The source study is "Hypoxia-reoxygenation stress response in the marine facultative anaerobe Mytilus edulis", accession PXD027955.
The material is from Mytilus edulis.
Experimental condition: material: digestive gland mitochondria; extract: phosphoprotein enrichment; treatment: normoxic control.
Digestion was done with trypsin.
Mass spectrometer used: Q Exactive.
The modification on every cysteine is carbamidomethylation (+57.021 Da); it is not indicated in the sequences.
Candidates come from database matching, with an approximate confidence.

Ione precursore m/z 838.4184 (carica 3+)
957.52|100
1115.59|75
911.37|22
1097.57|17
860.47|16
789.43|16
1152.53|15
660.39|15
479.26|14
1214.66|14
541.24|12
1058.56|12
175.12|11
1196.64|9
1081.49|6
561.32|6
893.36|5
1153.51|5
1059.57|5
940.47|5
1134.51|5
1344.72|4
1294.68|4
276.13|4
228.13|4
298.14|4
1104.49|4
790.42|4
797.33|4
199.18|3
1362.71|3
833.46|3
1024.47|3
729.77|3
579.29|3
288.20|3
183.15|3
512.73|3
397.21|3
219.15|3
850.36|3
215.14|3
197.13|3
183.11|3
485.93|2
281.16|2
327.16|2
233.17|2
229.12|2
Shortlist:
1. LFM[Oxidation]GCTAGGIGAFVGTPAEVCLIR	0.99
Mass error: +2.3 ppm | Bonds covered: 14 of 23 | Source protein: Mitochondrial 2-oxoglutarate/malate carrier protein (MEDL_28930, A0A8S3S3E6) | Position in protein: 112-135 | Precursor neutral mass: 2512.233 Da
Annotation: y1 175.12, y2 288.20, y4 561.32, y4^2 281.16, y5 660.39, y6 789.43, y7 860.47, y8 957.52, y8^2 479.26, y9 1058.56, y10 1115.59, y11 1214.66, b7 797.33, b9 911.37, b10 1024.47, b12 1152.53, y10-H2O 1097.57, y11-H2O 1196.64, b9-H2O 893.36, b12-H2O 1134.51, a2 233.17, int(GGI) 228.13, int(EV) 229.12, int(GAF) 276.13, int(PAE) 298.14, int(GTPA) 327.16, int(PAEV) 397.21